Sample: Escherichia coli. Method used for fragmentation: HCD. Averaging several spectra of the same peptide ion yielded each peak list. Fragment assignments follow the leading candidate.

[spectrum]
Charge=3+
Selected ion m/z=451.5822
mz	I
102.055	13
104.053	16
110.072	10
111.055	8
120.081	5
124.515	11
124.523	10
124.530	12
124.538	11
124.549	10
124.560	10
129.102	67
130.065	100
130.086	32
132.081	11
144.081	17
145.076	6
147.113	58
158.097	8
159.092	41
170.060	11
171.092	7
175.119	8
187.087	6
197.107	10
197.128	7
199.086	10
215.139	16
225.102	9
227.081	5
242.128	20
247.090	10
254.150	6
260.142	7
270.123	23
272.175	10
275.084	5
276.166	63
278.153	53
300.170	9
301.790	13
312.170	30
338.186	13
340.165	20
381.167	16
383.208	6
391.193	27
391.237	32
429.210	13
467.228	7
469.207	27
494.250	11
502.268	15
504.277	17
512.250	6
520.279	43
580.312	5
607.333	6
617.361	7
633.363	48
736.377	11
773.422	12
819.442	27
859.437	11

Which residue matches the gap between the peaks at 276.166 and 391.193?
The gap amounts to 115.027; the matching residue is aspartate (D) at residue mass 115.027.

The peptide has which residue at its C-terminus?
Arginine (R)

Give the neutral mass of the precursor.
(m/z − 1.00728) × 3 = 1351.725 Da.

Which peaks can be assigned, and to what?
175.119: y1+ +R; 276.166: y2+ +T; 391.193: y3+ +D; 504.277: y4+ +L; 617.361: y5+ +L; 381.167: b3+ +GWH; 494.250: b4+ +L; 607.333: b5+ +I; 736.377: b6+ +E; 102.055: immonium E; 110.072: immonium H; 159.092: immonium W

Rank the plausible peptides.
* GWHLIELLDTR: 99%

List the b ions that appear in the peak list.
b3, b4, b5 and b6.

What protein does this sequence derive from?
Chaperone SurA (surA, P0ABZ6), residues 374 to 384.

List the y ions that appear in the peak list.
y1, y2, y3, y4 and y5.

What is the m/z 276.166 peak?
m/z 276.166, ion y2+, the last 2 residues (TR), charge 1+.